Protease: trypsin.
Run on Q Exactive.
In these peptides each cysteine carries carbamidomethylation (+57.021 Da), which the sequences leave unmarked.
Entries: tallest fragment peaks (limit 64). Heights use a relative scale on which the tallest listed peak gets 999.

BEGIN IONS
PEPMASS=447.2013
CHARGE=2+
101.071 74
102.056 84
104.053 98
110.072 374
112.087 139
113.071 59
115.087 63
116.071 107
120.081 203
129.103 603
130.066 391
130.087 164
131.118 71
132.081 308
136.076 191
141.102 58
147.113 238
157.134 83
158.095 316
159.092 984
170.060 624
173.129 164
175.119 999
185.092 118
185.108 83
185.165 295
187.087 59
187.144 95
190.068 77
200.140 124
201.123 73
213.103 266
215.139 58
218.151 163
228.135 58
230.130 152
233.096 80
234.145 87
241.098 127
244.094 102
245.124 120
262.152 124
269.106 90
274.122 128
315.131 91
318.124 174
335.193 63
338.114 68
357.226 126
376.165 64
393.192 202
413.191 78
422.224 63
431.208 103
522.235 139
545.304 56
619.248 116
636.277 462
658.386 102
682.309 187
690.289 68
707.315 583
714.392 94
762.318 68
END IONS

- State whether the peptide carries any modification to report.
  None to report.

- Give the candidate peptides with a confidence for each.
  {"WANEMSR": "99%"}

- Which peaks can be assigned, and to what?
  175.119 → y1
159.092 → immonium W
707.315 → y6
636.277 → y5
158.095 → y1-NH3
393.192 → y3
230.130 → a2
522.235 → y4
112.087 → immonium R-NH3
262.152 → y2
245.124 → y2-NH3
619.248 → y5-NH3
104.053 → immonium M
315.131 → internal-ANE
102.056 → immonium E
690.289 → y6-NH3
376.165 → y3-NH3

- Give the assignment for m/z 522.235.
  The ion at m/z 522.235 is y4, corresponding to the last 4 residues (EMSR), charge 1+.

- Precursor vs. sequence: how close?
  Computed m/z 447.2003, giving +2.1 ppm error.

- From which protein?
  Fimbrin (fim, Q7RVP7), residues 547 to 553.